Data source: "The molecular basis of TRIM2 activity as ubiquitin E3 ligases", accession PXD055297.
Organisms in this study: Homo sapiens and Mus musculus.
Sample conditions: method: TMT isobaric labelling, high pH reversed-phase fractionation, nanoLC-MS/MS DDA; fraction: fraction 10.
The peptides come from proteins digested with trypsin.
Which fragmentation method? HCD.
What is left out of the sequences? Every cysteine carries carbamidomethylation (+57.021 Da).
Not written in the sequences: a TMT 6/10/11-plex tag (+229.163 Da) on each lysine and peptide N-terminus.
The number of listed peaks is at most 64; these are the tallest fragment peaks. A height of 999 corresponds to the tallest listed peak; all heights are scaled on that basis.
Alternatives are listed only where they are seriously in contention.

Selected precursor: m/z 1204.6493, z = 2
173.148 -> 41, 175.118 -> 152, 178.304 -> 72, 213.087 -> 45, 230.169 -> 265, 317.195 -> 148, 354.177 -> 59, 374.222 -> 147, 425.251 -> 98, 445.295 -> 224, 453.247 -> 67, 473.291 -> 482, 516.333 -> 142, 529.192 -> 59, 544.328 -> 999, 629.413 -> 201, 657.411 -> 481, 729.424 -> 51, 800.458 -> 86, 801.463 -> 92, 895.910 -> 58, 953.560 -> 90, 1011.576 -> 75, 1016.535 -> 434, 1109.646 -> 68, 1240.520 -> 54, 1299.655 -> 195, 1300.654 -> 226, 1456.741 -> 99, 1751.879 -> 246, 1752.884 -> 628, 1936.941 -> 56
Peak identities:
175.118  y1 +R
317.195  y3 +AA
729.424  y7
800.458  y8 +A
1016.535  y10 +SE
1299.655  y13 +PAD
1751.879  y19
374.222  b2 +SG
473.291  b3 +V
544.328  b4 +A
657.411  b5 +L
953.560  b9
1109.646  b11 +GV
445.295  a3
516.333  a4
629.413  a5
354.177  internal PGAAG
453.247  internal PGAAGV
230.169  cleaved tag
1300.654  y13 M+1
Assignment: SGVALPGAAGVPADSEAGLLEAAR, highly likely, 90%
Formula: C101[13C]4H175N28[15N]O35 | Monoisotopic mass: 2407.2910 Da | Mass error: -2.9 ppm | Share of listed intensity explained: 78% | Backbone bonds with an ion: 11 of 23 | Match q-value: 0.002 | Taxon: Mus musculus